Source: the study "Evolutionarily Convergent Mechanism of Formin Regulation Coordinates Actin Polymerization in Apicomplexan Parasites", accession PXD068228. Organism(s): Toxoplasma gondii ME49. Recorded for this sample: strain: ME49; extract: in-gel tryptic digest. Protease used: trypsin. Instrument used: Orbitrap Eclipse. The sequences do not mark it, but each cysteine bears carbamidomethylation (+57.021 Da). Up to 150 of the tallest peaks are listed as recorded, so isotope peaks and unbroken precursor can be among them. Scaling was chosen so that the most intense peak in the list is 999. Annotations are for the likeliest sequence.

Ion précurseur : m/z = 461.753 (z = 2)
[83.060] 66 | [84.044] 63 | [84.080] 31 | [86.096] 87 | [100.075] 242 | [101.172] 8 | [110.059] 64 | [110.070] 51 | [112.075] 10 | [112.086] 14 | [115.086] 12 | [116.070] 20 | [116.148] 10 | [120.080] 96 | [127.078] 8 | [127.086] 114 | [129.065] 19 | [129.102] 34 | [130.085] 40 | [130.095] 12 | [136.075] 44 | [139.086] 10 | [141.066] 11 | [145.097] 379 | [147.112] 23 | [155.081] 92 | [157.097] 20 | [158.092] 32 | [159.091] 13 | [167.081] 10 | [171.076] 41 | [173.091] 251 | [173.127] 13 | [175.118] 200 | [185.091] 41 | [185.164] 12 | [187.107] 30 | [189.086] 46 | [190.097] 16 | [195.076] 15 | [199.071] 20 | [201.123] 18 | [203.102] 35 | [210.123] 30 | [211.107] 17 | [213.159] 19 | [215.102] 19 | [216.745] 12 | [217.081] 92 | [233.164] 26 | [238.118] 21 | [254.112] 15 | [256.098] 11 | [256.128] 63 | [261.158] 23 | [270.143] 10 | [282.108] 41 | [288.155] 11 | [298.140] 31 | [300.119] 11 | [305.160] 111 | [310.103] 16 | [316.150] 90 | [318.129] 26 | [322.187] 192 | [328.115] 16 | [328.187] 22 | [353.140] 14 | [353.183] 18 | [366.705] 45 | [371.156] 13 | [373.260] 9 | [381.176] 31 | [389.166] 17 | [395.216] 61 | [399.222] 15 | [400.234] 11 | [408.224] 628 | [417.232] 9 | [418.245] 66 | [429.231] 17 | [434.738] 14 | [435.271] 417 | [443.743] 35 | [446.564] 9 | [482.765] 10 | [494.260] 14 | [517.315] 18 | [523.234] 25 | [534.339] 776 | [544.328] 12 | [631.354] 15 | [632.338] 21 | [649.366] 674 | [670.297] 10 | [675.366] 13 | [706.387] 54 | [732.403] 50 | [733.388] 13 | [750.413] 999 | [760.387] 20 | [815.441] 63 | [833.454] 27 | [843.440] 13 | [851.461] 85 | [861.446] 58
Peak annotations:
y_1	175.12
y_2	322.19
y_3	435.27
y_4	534.34
y_5	649.37
y_6	750.41
y_7	851.46
b_2	173.09
b_4	389.17
y_1-17	158.09
y_2-17	305.16
y_3-17	418.25
y_4-17	517.32
y_5-18	631.35
y_5-17	632.34
y_6-18	732.40
y_6-17	733.39
y_6-18(2+)	366.71
y_7-18	833.45
y_7-18(2+)	417.23
b_2-18	155.08
b_3-18	256.13
b_4-18	371.16
a_2	145.10
internal TT-18	185.09
internal VL-28	185.16
internal DV-28	187.11
internal TD-28	189.09
internal TD-18	199.07
internal TT	203.10
internal VL	213.16
internal DV	215.10
internal TD	217.08
internal LF-28	233.16
internal LF	261.16
internal TDV-18	298.14
internal TTD-18	300.12
internal TDV	316.15
internal TTD	318.13
internal DVL	328.19
internal TDVL	429.23
immonium L/I	86.10
immonium R-17	112.09
immonium F	120.08
Shortlist:
- ATTDVLFR [0.99]
Monoisotopic mass: 921.4920 Da
Precursor neutral mass: 921.491 Da
Order taken from the database: none